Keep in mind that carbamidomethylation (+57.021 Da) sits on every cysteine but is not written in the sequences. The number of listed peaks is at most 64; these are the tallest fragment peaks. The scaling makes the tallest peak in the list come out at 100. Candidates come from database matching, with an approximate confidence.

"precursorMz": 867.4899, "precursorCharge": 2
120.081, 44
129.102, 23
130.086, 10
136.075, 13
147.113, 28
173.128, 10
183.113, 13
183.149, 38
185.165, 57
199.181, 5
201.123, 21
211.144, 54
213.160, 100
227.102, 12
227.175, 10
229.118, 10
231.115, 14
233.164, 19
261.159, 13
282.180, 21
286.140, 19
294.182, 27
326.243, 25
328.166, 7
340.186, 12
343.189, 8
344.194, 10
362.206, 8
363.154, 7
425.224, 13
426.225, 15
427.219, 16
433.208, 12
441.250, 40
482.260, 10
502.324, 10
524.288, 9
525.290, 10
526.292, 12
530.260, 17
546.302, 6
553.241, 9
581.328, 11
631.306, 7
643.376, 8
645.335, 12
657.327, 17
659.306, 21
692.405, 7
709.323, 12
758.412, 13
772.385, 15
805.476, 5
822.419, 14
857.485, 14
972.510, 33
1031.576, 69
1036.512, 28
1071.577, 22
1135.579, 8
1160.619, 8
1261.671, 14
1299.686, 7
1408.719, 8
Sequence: VLLFTEPEIW[Trp->Kynurenin]EILK (90%)
Backbone bonds with an ion: 8 of 13
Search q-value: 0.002
Residues the ladder does not order: V1-L2, P7-E8, I9-W10, E11-L13
Ion assignments: 147.113 y1, 502.324 y4, 805.476 y6, 1031.576 y8, 1160.619 y9, 1261.671 y10, 213.160 b2, 326.243 b3, 129.102 y1-H2O, 130.086 y1-NH3, 185.165 a2, 340.186 int. PEI, 344.194 int. LFT-H2O, 362.206 int. LFT, 433.208 int. EIW[Trp->Kynurenin], 530.260 int. PEIW[Trp->Kynurenin], 659.306 int. PEIW[Trp->Kynurenin]E, 772.385 int. PEIW[Trp->Kynurenin]EI, 120.081 immonium F

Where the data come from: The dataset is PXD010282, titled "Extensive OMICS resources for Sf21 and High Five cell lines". Organisms in this study: Spodoptera frugiperda and Trichoplusia ni. Conditions of this sample: strain: Sf21; material: cells; extract: tryptic peptides, high pH reversed-phase prefractionated; method: MaxQuant Andromeda peak list, HCD FTMS. enzyme=trypsin. Multiply charged fragments may be listed at their singly charged m/z, since the data were charge-deconvoluted.